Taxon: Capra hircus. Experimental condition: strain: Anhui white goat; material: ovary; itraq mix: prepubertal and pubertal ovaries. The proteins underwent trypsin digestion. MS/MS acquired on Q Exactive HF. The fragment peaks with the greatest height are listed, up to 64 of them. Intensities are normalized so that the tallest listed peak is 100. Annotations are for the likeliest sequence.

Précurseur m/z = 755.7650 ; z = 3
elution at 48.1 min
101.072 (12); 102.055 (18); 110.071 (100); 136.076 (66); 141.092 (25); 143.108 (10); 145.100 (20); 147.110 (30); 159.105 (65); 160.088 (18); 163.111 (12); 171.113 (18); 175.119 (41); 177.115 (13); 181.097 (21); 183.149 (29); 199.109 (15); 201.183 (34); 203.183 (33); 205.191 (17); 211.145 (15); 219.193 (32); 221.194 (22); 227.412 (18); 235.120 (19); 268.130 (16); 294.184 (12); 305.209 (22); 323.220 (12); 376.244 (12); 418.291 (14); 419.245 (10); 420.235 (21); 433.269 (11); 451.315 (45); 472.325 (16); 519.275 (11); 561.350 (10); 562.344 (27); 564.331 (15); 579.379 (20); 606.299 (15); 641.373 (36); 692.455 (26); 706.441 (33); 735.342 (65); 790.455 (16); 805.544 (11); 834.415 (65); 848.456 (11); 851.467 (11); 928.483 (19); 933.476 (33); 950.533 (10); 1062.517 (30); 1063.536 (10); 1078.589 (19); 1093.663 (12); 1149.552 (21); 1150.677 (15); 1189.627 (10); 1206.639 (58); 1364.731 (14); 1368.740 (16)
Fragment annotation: 834.42: b5+ | 735.34: b4+ | 451.32: y1+ | 933.48: b6+ | 1062.52: b7+ | 562.34: y2-NH3+ | 692.46: y3+ | 305.21: intact tag | 1149.55: b8+ | 420.24: b1+ | 579.38: y2+ | 102.06: imm(E) | 606.30: b3+ | 101.07: imm(Q) | 805.54: y4+
Suggested sequence: (itraq8)-DGEEVVESPTLLLQK(itraq8), probability 99%
Mods: an iTRAQ 8-plex tag on the N-terminus and an iTRAQ 8-plex tag on K15
Calculated monoisotopic mass: 2264.2725 Da
Mass error: +0.3 ppm
Backbone bonds with an ion: 11 of 14
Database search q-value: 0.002